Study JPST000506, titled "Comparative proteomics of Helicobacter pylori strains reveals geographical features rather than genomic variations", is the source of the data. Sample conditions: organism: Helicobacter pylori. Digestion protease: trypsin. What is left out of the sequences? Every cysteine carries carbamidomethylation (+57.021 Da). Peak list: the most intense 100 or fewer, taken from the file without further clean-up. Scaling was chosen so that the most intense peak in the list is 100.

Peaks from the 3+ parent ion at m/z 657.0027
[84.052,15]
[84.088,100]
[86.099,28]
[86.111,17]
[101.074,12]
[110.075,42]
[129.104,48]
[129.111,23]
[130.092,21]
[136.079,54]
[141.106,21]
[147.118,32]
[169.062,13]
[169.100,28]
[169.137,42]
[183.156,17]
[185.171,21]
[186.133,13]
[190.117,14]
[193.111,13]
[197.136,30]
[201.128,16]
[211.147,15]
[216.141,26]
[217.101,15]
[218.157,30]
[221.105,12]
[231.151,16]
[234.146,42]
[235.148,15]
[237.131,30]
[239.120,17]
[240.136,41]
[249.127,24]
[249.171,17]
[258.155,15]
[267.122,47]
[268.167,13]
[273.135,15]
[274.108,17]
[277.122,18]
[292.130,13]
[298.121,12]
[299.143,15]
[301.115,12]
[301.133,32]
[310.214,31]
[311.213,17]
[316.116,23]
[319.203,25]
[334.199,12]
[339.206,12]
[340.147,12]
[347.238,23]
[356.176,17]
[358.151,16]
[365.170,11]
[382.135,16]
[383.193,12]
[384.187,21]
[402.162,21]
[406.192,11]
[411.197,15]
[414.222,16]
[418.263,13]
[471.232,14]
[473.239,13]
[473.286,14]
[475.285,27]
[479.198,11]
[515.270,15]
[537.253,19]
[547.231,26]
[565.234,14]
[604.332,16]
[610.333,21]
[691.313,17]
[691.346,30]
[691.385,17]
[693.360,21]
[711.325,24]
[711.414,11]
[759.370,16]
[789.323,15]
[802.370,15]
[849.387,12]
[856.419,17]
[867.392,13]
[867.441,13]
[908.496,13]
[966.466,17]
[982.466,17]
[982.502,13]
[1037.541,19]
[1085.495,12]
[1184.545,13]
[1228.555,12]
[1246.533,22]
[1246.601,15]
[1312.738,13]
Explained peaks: 86.099 = immonium L/I, 101.074 = immonium Q, 110.075 = immonium H, 129.104 = y1-H2O, 130.092 = y1-NH3, 136.079 = immonium Y, 147.118 = y1, 183.156 = a2, 201.128 = y2-NH3, 211.147 = b2, 218.157 = y2, 310.214 = b3, 319.203 = y3, 418.263 = y4, 475.285 = y5, 604.332 = y6, 691.346 = y7, 802.370 = y8-NH3, 867.441 = b15-H2O 2+, 982.466 = y9, 1228.555 = y11-H2O, 1246.601 = y11
Candidates, best first:
#1 IPVLYHTYYQSEGVTAK, probability 99%
PTMs: none
Formula: C92H137N21O27
Theoretical neutral mass: 1967.9993 Da
Matched intensity: 26%
Bonds covered: 11 of 16
Precursor neutral mass: 1967.986 Da
Stretches of unproven order: I1-P2, L4-H6, T7-Y8, Y9-Q10